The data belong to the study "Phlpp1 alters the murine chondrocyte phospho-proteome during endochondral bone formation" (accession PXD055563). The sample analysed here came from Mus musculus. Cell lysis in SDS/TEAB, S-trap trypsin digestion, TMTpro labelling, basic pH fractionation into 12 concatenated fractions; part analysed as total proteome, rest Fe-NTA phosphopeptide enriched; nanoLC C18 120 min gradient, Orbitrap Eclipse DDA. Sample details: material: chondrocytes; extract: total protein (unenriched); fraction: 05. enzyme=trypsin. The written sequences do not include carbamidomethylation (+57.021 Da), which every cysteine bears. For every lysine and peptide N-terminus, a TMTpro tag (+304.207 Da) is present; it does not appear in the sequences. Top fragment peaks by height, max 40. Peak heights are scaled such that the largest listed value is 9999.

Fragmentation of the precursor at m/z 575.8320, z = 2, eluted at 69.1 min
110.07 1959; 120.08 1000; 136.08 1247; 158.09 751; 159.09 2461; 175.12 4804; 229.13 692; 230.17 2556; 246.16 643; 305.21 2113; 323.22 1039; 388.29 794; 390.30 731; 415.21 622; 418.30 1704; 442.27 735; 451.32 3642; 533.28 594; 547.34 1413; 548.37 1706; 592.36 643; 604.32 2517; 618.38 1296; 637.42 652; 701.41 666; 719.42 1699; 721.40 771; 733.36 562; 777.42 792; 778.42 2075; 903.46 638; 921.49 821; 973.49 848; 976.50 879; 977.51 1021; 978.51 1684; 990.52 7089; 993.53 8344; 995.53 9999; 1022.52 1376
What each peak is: y1 +R 175.12; y2 +A 246.16; y4 +TW 533.28; y5 +A 604.32; y6 +E 733.36; b1 +I 418.30; b2 +E 547.34; b3 +A 618.38; b4 +T 719.42; y1-NH3 158.09; y2-NH3 229.13; y3-NH3 415.21; b4-H2O 701.41; a1 390.30; immonium W 159.09; tag ion 305.21
ID: IEATWAR - 99%
Modifications: only the fixed ones
Elemental formula: C46[13C]7H84N12[15N]2O14
Monoisotopic mass: 1149.6467 Da
Precursor mass error: +2.4 ppm
Bond coverage: 6 of 6
Source protein: Large ribosomal subunit protein bL17m (Mrpl17, Q9D8P4)
Position in protein: 42-48
Protein's organism: Mus musculus
Measured neutral mass: 1149.649 Da
Probably co-isolated: STVEGIQASVK, charge 3, m/z 576.34; its peaks: y1 451.32; b3 592.36; y3 637.42; b4 721.40; b5 778.42